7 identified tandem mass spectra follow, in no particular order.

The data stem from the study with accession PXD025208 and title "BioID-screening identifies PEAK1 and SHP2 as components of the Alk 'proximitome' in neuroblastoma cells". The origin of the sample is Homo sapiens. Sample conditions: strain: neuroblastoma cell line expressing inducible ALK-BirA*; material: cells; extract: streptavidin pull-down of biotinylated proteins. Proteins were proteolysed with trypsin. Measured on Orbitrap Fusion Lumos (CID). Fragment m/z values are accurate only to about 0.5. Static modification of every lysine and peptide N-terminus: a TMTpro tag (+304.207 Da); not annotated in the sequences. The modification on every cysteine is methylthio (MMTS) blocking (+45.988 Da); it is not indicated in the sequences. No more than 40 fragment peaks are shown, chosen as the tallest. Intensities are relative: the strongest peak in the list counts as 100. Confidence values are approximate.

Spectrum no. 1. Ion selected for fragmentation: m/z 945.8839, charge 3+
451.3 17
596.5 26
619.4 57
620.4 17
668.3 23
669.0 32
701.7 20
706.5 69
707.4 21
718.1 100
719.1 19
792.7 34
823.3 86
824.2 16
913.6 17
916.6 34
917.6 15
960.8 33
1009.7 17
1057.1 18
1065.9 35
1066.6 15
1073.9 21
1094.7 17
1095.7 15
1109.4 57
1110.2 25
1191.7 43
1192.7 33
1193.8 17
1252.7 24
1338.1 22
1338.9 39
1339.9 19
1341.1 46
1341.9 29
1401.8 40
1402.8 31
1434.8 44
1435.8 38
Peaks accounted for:
m/z 451.3: y1 +K
m/z 619.4: y3 +PA
m/z 706.5: y4 +S
m/z 1094.7: y8
m/z 1191.7: y9 +P
m/z 596.5: y9^2
m/z 1401.8: y11 +PL
m/z 701.7: y11^2
m/z 960.8: y16^2
m/z 916.6: b6
m/z 1434.8: b11
m/z 718.1: b11^2
m/z 823.3: b13^2 +PL
m/z 1065.9: b18^2
m/z 1109.4: b19^2 +S
m/z 668.3: b10^2 or b4-18
m/z 620.4: y3 isotope
m/z 707.4: y4 isotope
m/z 917.6: b6 isotope
m/z 1192.7: y9 isotope
m/z 1402.8: y11 isotope
m/z 1435.8: b11 isotope
Shortlist:
1. AGRPVMPPPQVPLPTSSISPAK - strong, 90%
Modifications: only the fixed ones
Elemental formula: C116[13C]14H217N29[15N]4O34S
Order not fixed by the main ion series: A1-M6, P7-V11, P12-L13, T15-I18, P20-A21

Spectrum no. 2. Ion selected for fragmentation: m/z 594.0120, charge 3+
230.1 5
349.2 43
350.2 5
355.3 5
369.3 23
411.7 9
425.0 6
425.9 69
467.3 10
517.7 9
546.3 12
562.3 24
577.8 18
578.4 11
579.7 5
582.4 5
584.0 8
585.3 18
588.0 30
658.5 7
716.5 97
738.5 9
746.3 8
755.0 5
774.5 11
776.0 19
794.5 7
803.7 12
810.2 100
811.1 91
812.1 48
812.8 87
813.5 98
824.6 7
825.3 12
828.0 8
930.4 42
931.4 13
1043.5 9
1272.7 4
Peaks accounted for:
m/z 349.2: y3 +SSR
m/z 746.3: y7
m/z 930.4: y9 +PS
m/z 1043.5: y10 +L
m/z 369.3: b1^2 +K
m/z 425.9: b2^2 +L
m/z 517.7: b4^2 +PS
m/z 546.3: b5^2 +G
m/z 716.5: b8^2 +PQD
m/z 803.7: b10^2 +SS
m/z 794.5: b10-18^2
m/z 588.0: p-18^3
m/z 350.2: y3 isotope
m/z 931.4: y9 isotope
Shortlist:
1. KLPSGPQDSSR - very strong, 99%
Modifications: only the fixed ones
Elemental formula: C64[13C]14H132N18[15N]4O24
Order not fixed by the main ion series: P3-S4, P6-D8

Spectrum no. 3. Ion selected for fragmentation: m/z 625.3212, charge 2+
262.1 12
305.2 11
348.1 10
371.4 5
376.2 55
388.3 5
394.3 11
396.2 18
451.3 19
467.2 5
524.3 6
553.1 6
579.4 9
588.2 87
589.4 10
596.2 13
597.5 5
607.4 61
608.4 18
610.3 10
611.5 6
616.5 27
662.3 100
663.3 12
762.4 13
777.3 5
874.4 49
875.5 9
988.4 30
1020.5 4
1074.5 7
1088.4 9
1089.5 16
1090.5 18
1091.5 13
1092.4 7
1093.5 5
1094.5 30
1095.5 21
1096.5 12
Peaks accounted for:
m/z 262.1: y2 +SR
m/z 662.3: y6
m/z 777.3: y7 +D
m/z 874.4: y8 +P
m/z 376.2: b1 +A
m/z 588.2: b3 +PD
m/z 762.4: b5 +SS
m/z 988.4: b7 +PE
m/z 348.1: a1
m/z 616.5: p-18^2
m/z 589.4: b3 isotope
m/z 663.3: y6 isotope
m/z 875.5: y8 isotope
Shortlist:
1. APDSSPESR - very strong, 99%
Modifications: only the fixed ones
Elemental formula: C45[13C]7H85N13[15N]2O20
Order not fixed by the main ion series: P6-E7, S8-R9

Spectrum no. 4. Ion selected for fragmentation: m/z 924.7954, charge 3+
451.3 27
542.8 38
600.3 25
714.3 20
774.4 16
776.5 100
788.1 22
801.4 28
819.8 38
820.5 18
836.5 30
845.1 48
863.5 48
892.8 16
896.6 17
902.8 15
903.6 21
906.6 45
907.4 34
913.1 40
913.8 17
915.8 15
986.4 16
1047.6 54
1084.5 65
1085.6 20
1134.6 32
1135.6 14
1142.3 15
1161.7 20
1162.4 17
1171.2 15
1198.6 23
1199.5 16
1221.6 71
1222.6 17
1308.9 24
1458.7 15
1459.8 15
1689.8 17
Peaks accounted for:
m/z 451.3: y1 +K
m/z 600.3: y2 +C
m/z 714.3: y3 +N
m/z 801.4: y4 +S
m/z 1084.5: y6 +PW
m/z 542.8: y6^2
m/z 1198.6: y7 +N
m/z 776.5: y10^2 +PQQ
m/z 819.8: y11^2 +S
m/z 863.5: y12^2 +S
m/z 913.1: y13^2 +V
m/z 774.4: b4
m/z 1047.6: b7 +SSV
m/z 1134.6: b8 +S
m/z 1221.6: b9 +S
m/z 788.1: b12^2 +PQQ
m/z 845.1: b13^2 +N
m/z 986.4: b15^2 +PW
m/z 1161.7: b18^2 or y18-18^2
m/z 1085.6: y6 isotope
m/z 1135.6: b8 isotope
m/z 1199.5: y7 isotope
m/z 1222.6: b9 isotope
Shortlist:
1. QLNNSSVSSPQQNPWSNCK - very strong, 99%
Modifications: only the fixed ones
Elemental formula: C104[13C]14H188N30[15N]4O38S2
Order not fixed by the main ion series: Q1-N4, P10-Q12, P14-W15

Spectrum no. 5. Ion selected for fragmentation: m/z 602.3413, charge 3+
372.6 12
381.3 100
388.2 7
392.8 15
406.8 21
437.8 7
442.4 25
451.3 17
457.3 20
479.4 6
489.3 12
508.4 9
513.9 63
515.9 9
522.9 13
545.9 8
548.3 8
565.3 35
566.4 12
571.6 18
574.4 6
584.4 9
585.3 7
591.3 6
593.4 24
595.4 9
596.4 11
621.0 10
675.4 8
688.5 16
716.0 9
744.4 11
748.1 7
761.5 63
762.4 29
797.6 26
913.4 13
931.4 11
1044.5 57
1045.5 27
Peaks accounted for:
m/z 451.3: y1 +K
m/z 565.3: y2 +N
m/z 761.5: y4 +PV
m/z 381.3: y4^2
m/z 437.8: y5^2 +L
m/z 931.4: b5
m/z 1044.5: b6 +L
m/z 522.9: b6^2
m/z 571.6: b7^2 +P
m/z 621.0: b8^2 +V
m/z 744.4: y4-17
m/z 545.9: y7-18^2
m/z 913.4: b5-18
m/z 457.3: b5-18^2
m/z 513.9: b6-18^2
m/z 596.4: p-18^3
m/z 566.4: y2 isotope
m/z 762.4: y4 isotope
m/z 1045.5: b6 isotope
Shortlist:
1. DNYFSLPVNK - strong, 90%
Modifications: only the fixed ones
Elemental formula: C71[13C]14H131N15[15N]4O23
Order not fixed by the main ion series: D1-S5

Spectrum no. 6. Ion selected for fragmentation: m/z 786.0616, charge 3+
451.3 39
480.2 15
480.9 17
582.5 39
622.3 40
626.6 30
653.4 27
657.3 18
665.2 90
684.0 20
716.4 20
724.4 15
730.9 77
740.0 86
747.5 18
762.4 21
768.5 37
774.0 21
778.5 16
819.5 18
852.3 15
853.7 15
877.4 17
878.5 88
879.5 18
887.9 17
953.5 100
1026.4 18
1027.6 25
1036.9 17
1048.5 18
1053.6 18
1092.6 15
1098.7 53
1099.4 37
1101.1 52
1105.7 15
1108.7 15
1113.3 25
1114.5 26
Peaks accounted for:
m/z 451.3: y1 +K
m/z 582.5: y2 +M
m/z 653.4: y3 +A
m/z 878.5: y5 +PQ
m/z 1027.6: y6 +C
m/z 1114.5: y7 +S
m/z 626.6: y8^2 +H
m/z 762.4: b4
m/z 819.5: b5 +G
m/z 1048.5: b8 +ATG
m/z 1105.7: b9 +G
m/z 622.3: b10^2 +H
m/z 665.2: b11^2 +S
m/z 740.0: b12^2 +C
m/z 852.3: b14^2 +PQ
m/z 887.9: b15^2 +A
m/z 953.5: b16^2 +M
m/z 730.9: b12-18^2
m/z 879.5: y5 isotope
Shortlist:
1. SLQEGATGGHSCPQAMK - very strong, 99%
Modifications: only the fixed ones
Elemental formula: C85[13C]14H164N24[15N]4O31S3
Order not fixed by the main ion series: S1-E4, A6-G8, P13-Q14

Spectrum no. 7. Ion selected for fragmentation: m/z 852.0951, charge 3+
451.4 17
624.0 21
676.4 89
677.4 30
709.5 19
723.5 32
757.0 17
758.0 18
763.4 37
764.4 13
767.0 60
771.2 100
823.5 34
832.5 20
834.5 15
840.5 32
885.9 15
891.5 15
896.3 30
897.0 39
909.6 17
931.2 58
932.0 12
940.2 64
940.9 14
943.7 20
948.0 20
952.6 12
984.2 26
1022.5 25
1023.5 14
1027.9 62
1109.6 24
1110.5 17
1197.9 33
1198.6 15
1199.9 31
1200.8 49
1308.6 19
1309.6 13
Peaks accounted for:
m/z 451.4: y1 +K
m/z 676.4: y3 +PQ
m/z 763.4: y4 +S
m/z 891.5: y5 +Q
m/z 1109.6: y7 +SM
m/z 624.0: y8^2 +H
m/z 709.5: b4
m/z 1308.6: b10
m/z 723.5: b11^2 +H
m/z 832.5: b13^2 +SM
m/z 896.3: b14^2 +Q
m/z 940.2: b15^2 +S
m/z 823.5: b13-18^2
m/z 758.0: b12-18^2 or y11-18^2
m/z 767.0: y11^2 or b12^2
m/z 1022.5: b7 or y6
m/z 677.4: y3 isotope
m/z 764.4: y4 isotope
m/z 1110.5: y7 isotope
m/z 1309.6: b10 isotope
Shortlist:
1. TESSPSEASQHSMQSPQK - very strong, 99%
Modifications: only the fixed ones
Elemental formula: C93[13C]14H174N26[15N]4O39S
Order not fixed by the main ion series: T1-S4, P5-Q10, S12-M13, P16-Q17